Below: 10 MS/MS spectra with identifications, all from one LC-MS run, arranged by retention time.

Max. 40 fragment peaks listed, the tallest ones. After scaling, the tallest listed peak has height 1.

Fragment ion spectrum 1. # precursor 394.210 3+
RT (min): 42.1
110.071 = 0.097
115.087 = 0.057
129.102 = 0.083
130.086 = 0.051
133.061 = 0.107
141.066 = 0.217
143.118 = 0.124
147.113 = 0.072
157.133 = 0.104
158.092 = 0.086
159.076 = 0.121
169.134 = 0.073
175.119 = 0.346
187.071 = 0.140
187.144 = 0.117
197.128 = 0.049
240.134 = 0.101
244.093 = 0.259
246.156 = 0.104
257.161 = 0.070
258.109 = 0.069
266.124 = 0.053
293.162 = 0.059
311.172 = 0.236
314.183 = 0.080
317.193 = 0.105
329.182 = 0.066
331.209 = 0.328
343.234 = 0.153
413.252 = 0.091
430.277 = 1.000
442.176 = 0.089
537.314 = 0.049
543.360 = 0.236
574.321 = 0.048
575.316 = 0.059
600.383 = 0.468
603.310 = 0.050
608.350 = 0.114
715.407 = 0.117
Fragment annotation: 147.113: y1 +K; 343.234: y3 +PV; 537.314: y5 +GH; 608.350: y6 +A; 258.109: b2 +QE; 129.102: y1-18; 130.086: y1-17; 442.176: b4-18; 110.071: immonium H
Top candidate: QEMALAGHPVK
ID confidence: highly likely
Explained intensity: 13%
Order not fixed by the main ion series: Q1-E2, M3-L5, G7-H8, P9-V10

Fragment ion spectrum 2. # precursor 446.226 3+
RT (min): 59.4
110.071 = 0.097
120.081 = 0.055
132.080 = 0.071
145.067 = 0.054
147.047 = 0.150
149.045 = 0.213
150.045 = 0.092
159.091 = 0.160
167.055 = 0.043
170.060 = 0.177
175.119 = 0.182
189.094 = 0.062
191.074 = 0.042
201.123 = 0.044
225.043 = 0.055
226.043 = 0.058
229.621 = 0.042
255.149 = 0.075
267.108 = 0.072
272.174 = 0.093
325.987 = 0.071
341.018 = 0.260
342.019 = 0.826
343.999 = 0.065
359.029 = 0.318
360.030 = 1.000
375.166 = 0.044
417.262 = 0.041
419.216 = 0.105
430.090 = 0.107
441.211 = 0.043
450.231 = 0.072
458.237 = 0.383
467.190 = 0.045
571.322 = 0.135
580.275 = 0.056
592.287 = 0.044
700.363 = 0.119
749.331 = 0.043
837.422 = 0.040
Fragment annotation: 175.119: y1 +R; 458.237: y4 +PAD; 229.621: y4^2+; 571.322: y5 +I; 700.363: y6 +E; 837.422: y7 +H; 419.216: y7^2+; 441.211: y4-17; 272.174: a2; 467.190: int. AEHE; 110.071: immonium H; 159.091: immonium W
Top candidate: WLAEHEIPADR
ID confidence: almost certain
Explained intensity: 26%
Order not fixed by the main ion series: W1-E4, P8-D10

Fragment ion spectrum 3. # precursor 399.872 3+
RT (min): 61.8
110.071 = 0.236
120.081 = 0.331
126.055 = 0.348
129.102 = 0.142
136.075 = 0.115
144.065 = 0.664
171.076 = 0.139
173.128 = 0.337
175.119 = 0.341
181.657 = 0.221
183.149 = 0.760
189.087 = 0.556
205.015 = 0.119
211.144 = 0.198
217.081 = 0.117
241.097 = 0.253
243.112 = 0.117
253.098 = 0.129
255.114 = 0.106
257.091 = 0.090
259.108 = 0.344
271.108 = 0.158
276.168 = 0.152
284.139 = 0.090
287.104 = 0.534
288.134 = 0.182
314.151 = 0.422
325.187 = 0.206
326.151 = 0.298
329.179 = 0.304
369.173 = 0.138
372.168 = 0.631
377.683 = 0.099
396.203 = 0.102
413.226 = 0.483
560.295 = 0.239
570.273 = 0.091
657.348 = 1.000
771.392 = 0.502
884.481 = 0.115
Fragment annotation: 175.119: y1 +R; 276.168: y2 +T; 413.226: y3 +H; 560.295: y4 +F; 657.348: y5 +P; 329.179: y5^2+; 771.392: y6 +N; 884.481: y7 +I; 217.081: b2 +DT; 396.203: y3-17; 377.683: y6-17^2+; 189.087: a2; 183.149: int. PI-28; 211.144: int. PI; 325.187: int. PIN; 110.071: immonium H; 120.081: immonium F
Top candidate: DTPINPFHTR
ID confidence: almost certain
Explained intensity: 50%
Order not fixed by the main ion series: D1-T2

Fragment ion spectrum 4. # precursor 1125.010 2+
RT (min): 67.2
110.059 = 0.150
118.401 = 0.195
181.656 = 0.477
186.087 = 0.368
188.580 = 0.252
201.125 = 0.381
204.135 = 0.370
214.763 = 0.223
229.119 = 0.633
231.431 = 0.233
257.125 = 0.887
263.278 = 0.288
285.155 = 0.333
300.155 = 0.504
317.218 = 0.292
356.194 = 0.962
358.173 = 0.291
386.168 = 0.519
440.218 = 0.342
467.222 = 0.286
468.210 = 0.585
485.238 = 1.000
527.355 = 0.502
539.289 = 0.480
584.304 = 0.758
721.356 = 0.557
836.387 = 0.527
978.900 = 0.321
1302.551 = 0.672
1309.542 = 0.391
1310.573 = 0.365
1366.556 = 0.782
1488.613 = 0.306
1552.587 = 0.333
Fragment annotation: 204.135: y2 +GK; 317.218: y3 +L; 721.356: y7; 836.387: y8 +D; 1309.542: y12; 1366.556: y13 +G; 229.119: b2 +VE; 300.155: b3 +A; 485.238: b5 +GQ; 584.304: b6 +V; 467.222: b5-18; 468.210: b5-17; 201.125: a2; 186.087: int. GQ; 257.125: int. AGQ; 285.155: int. GQV; 356.194: int. AGQV; 386.168: int. EAGQ
Top candidate: VEAGQVIADGPC[+57.0215]TDDGEM[+15.9949]ALGK
ID confidence: highly likely
Explained intensity: 65%
Order not fixed by the main ion series: V1-E2, G4-Q5, I7-D9, P11-D14, G16-A19, G21-K22

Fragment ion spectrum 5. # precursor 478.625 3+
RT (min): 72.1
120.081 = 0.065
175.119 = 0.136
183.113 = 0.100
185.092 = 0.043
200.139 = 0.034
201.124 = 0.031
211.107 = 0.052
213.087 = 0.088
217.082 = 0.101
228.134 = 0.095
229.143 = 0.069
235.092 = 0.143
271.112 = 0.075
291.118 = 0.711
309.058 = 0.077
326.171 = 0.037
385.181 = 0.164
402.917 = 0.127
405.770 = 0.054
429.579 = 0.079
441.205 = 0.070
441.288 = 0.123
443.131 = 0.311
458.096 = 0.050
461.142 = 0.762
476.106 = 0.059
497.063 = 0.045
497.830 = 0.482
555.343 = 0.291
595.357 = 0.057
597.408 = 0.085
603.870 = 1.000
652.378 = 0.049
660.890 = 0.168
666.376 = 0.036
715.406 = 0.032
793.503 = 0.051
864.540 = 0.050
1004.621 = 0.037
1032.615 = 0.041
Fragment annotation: 175.119: y1 +R; 597.408: y5; 405.770: y7^2+ +GR; 441.288: y8^2+ +A; 497.830: y9^2+ +L; 555.343: y10^2+ +D; 603.870: y11^2+ +P; 402.917: y11^3+; 660.890: y12^2+ +N; 228.134: b2 +IN; 793.503: y7-17; 864.540: y8-17; 595.357: y11-17^2+; 652.378: y12-17^2+; 211.107: b2-17; 200.139: a2; 185.092: int. PD-28; 213.087: int. PD; 326.171: int. PDL
Top candidate: INPDLAGRPVLIR
ID confidence: almost certain
Explained intensity: 50%
Order not fixed by the main ion series: G7-R8, P9-I12

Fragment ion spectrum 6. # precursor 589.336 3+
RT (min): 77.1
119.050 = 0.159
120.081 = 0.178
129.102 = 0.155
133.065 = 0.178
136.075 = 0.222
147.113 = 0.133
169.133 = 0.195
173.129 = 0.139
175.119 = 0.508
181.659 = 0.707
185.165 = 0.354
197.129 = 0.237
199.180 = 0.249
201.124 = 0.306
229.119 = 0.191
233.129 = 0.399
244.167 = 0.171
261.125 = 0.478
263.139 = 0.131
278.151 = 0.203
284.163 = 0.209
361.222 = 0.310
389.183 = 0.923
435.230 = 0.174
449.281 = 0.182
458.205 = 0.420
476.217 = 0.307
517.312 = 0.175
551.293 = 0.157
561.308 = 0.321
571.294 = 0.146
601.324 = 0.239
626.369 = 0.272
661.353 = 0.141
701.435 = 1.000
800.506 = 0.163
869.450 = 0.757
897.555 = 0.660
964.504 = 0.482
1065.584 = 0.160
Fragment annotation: 175.119: y1 +R; 517.312: y4 +QTL; 701.435: y6 +LA; 800.506: y7 +V; 897.555: y8 +P; 449.281: y8^2+; 626.369: b6; 869.450: b8 +QD; 435.230: b8^2+; 1065.584: b10 +PV
Top candidate: IRDLGAQDPVLAQTLR
ID confidence: highly likely
Explained intensity: 32%
Order not fixed by the main ion series: I1-A6, Q7-D8, L11-A12, Q13-L15

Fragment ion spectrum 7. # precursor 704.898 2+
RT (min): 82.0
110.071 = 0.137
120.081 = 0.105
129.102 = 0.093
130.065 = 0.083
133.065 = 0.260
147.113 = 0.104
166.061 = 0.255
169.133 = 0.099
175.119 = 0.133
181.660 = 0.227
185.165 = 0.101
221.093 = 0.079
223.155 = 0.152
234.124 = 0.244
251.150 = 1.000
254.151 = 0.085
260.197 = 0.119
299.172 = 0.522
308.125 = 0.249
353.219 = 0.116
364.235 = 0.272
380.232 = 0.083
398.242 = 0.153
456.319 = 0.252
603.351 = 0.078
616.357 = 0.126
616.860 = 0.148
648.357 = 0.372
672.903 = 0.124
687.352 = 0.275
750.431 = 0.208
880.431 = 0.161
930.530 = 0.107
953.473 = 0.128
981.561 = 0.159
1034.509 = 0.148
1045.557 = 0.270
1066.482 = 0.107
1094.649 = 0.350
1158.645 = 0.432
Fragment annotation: 147.113: y1 +K; 260.197: y2 +L; 456.319: y4 +PV; 603.351: y5 +M[+15.9949]; 930.530: y8 +EVV; 1045.557: y9 +D; 1158.645: y10 +L; 648.357: y11^2+ +H; 251.150: b2 +IH; 364.235: b3 +L; 953.473: b8; 129.102: y1-18; 981.561: y9-64; 1094.649: y10-64; 616.357: y11-64^2+; 223.155: a2; 672.903: prec-64^2+; 110.071: immonium H; 616.860: y11-64^2+ 13C
Top candidate: IHLDEVVM[+15.9949]PVLK
ID confidence: almost certain
Explained intensity: 54%
Order not fixed by the main ion series: E5-V7, P9-V10

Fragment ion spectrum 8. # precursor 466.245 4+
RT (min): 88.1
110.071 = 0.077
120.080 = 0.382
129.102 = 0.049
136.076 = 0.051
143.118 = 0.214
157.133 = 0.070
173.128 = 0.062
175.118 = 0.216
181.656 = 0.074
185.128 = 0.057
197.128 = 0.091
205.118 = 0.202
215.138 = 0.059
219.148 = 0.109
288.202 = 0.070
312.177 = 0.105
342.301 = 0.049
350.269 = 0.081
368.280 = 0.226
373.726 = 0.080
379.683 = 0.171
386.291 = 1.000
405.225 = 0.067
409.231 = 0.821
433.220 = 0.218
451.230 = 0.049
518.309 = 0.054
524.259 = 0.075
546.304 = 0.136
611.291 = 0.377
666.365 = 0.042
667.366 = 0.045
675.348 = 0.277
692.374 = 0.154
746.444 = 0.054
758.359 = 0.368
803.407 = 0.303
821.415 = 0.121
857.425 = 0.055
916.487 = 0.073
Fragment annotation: 175.118: y1 +R; 312.177: y2 +H; 409.231: y3 +P; 205.118: y3^2+; 524.259: y4 +D; 611.291: y5 +S; 758.359: y6 +F; 379.683: y6^2+; 857.425: y7 +V; 451.230: b4; 821.415: b7 +LEQ; 433.220: b4-18; 546.304: b5-18; 675.348: b6-18; 803.407: b7-18; 916.487: b8-18; 215.138: a2; 157.133: int. LA-28; 185.128: int. LA; 110.071: immonium H; 120.080: immonium F
Top candidate: ELAHLEQLAVFSDPHR
ID confidence: almost certain
Explained intensity: 62%
Order not fixed by the main ion series: E1-H4, L5-Q7, L8-A9

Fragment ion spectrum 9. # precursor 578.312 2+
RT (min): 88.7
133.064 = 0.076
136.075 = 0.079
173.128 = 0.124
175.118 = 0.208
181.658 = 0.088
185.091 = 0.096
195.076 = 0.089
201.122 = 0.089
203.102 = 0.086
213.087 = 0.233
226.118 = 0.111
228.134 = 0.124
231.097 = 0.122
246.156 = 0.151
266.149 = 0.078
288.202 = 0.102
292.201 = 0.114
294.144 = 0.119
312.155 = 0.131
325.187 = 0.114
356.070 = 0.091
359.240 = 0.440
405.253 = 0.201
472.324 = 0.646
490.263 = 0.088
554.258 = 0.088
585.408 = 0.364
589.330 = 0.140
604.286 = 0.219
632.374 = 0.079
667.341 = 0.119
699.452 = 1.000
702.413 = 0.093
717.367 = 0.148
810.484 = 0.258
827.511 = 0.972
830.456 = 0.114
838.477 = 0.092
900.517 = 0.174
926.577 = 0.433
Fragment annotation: 175.118: y1 +R; 246.156: y2 +A; 604.286: y5 +WGD; 717.367: y6 +L; 830.456: y7 +L
Top candidate: EPVLLWGDAR
ID confidence: highly likely
Explained intensity: 10%
Order not fixed by the main ion series: E1-V3, W6-D8
Further peaks fit a co-eluting peptide: ETVQNILALR (2+), giving 231.097: b2; 288.202: y2; 359.240: y3; 472.324: y4; 585.408: y5; 699.452: y6; 827.511: y7; 926.577: y8

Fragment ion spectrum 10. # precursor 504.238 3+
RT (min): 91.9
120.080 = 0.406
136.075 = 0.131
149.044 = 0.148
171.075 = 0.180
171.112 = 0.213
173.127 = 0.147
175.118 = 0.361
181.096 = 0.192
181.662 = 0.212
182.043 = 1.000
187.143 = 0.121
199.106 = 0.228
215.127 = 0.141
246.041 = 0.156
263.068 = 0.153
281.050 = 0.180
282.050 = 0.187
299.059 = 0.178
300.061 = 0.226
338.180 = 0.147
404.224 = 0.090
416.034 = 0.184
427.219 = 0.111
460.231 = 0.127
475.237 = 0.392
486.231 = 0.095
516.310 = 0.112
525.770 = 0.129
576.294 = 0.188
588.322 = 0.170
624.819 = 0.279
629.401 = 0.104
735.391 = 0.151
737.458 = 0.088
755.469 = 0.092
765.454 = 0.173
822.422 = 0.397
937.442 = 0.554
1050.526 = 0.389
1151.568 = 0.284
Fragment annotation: 175.118: y1 +R; 338.180: y2 +Y; 475.237: y3 +H; 588.322: y4 +L; 735.391: y5 +F; 822.422: y6 +S; 937.442: y7 +D; 1050.526: y8 +L; 525.770: y8^2+; 1151.568: y9 +T; 576.294: y9^2+; 624.819: y10^2+ +P; 263.068: b2 +DM[+15.9949]; 171.112: int. PT-28; 181.096: int. PT-18; 199.106: int. PT; 427.219: int. PTLD; 120.080: immonium F; 136.075: immonium Y
Top candidate: DM[+15.9949]PTLDSFLHYR
ID confidence: almost certain
Explained intensity: 55%
Order not fixed by the main ion series: D1-M2

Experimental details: The analysed material came from Mycobacterium tuberculosis H37Rv. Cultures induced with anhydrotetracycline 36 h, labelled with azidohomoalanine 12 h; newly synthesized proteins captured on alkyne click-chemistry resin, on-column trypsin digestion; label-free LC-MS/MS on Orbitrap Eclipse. The proteins underwent trypsin digestion. The spectra were recorded on Orbitrap Eclipse.